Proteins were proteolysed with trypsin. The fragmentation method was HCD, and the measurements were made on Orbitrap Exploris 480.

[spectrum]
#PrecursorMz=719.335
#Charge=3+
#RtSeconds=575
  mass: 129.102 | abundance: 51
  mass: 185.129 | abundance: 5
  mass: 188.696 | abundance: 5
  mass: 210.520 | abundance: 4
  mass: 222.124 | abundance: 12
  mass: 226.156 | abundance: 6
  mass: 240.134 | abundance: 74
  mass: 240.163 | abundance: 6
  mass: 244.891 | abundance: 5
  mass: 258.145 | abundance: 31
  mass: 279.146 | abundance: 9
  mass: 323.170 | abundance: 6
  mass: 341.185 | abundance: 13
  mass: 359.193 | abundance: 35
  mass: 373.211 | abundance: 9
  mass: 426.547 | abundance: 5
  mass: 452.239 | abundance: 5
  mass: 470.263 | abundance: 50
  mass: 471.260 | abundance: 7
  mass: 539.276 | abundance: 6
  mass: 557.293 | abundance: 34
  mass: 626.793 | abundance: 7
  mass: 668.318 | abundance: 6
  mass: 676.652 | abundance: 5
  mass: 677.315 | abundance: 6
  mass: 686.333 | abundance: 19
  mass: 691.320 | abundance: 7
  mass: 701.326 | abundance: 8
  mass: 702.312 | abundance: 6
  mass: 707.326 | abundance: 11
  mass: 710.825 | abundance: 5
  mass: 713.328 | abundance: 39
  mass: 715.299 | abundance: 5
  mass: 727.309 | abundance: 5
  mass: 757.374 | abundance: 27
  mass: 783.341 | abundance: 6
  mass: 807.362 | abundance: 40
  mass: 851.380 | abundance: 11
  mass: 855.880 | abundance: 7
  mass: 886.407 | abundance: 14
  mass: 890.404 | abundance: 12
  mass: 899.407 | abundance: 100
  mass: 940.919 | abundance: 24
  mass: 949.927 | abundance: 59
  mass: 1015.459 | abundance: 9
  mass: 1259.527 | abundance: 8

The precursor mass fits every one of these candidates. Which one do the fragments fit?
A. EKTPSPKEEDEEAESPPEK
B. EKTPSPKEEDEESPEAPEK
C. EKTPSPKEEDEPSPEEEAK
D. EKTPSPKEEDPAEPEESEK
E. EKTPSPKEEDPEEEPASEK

A.

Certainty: confident
Fragment assignments:
mz,ion
373.21,y(3)
470.26,y(4)
557.29,y(5)
279.15,y(5)^2+
686.33,y(6)
757.37,y(7)
886.41,y(8)
1015.46,y(9)
1259.53,y(11)
807.36,y(14)^2+
899.41,y(16)^2+
949.93,y(17)^2+
258.15,b(2)
359.19,b(3)
940.92,b(17)^2+
129.10,y(1)-H2O
539.28,y(5)-H2O
668.32,y(6)-H2O
890.40,y(16)-H2O^2+
240.13,b(2)-H2O
341.19,b(3)-H2O
626.79,b(11)-H2O^2+
691.32,b(12)-H2O^2+
727.31,b(13)-NH3^2+
713.33,precursor-H2O^3+
226.16,internal PK